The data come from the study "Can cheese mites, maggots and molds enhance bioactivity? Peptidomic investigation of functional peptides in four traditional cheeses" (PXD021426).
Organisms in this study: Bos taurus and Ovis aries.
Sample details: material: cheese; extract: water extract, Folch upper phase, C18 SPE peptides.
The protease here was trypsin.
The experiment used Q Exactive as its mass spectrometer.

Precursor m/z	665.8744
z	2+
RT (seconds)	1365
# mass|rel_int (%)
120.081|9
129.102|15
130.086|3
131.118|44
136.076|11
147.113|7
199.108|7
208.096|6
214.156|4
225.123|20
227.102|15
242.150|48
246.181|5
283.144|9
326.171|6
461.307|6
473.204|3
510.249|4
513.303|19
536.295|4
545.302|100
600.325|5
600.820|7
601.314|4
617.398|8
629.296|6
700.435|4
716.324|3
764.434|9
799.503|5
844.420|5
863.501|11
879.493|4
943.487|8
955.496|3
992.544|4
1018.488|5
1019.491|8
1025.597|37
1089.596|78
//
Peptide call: LQPEVM[Oxidation]GVSKVK - 0.99
Theoretical neutral mass: 1329.7326 Da | Precursor error: +1.2 ppm | Bond coverage: 8 of 11 | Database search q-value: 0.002 | Measured neutral mass: 1329.734 Da | Termini: one end was not made by the enzyme | Stretches of unproven order: L1-Q2, G7-V8, S9-K10
Interpreted peaks: [(147.11, "y1"), (246.18, "y2"), (461.31, "y4"), (617.40, "y6"), (764.43, "y7"), (863.50, "y8"), (992.54, "y9"), (1089.60, "y10"), (545.30, "y10 2+"), (242.15, "b2"), (129.10, "y1-H2O"), (130.09, "y1-NH3"), (700.44, "y7-CH4SO"), (799.50, "y8-CH4SO"), (1025.60, "y10-CH4SO"), (513.30, "y10-CH4SO 2+"), (536.30, "y10-H2O 2+"), (600.33, "y11-H2O 2+"), (600.82, "y11-NH3 2+"), (225.12, "b2-NH3"), (214.16, "a2"), (199.11, "int. PE-CO"), (227.10, "int. PE"), (326.17, "int. PEV"), (473.20, "int. PEVM[Oxidation]"), (629.30, "int. PEVM[Oxidation]GV")]